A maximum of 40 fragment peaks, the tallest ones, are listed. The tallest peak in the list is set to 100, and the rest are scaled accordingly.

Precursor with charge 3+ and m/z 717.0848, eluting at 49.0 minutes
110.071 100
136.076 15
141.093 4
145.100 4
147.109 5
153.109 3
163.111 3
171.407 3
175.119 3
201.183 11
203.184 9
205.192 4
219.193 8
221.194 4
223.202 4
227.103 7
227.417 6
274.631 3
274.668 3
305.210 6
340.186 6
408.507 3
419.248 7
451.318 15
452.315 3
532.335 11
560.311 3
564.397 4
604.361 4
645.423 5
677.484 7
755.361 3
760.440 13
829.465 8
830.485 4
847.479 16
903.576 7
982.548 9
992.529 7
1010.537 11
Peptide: [+304.2054]-NLLDSYHVPELIK[+304.2054]
Probability: 99%
Modified residues: an iTRAQ 8-plex tag on the N-terminus and an iTRAQ 8-plex tag on K13; Molecular formula: C85[13C]14H161N23[15N]2O27; Calculated mass: 2148.2404 Da; Matched intensity: 72%; Cleavages seen: 10 of 12; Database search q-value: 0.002; From protein: Leucine-rich PPR motif-containing protein, mitochondrial (LRPPRC, A0A452FEX5); Position in protein: 629-641; Observed mass: 2148.233 Da; Order not fixed by the main ion series: H7-V8, P9-E10
Explained peaks:
451.318,y1
564.397,y2
677.484,y3
903.576,y5
419.248,b1
532.335,b2
645.423,b3
760.440,b4
847.479,b5
1010.537,b6
829.465,b5-H2O
992.529,b6-H2O
982.548,a6
227.103,int. PE
340.186,int. PEL
110.071,imm H
136.076,imm Y
305.210,intact tag

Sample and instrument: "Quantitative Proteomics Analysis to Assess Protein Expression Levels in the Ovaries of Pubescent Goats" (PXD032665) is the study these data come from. Organism of origin: Capra hircus. Sample details: strain: Anhui white goat; material: ovary; itraq mix: prepubertal and pubertal ovaries. The digesting enzyme was trypsin. Source instrument: Q Exactive HF.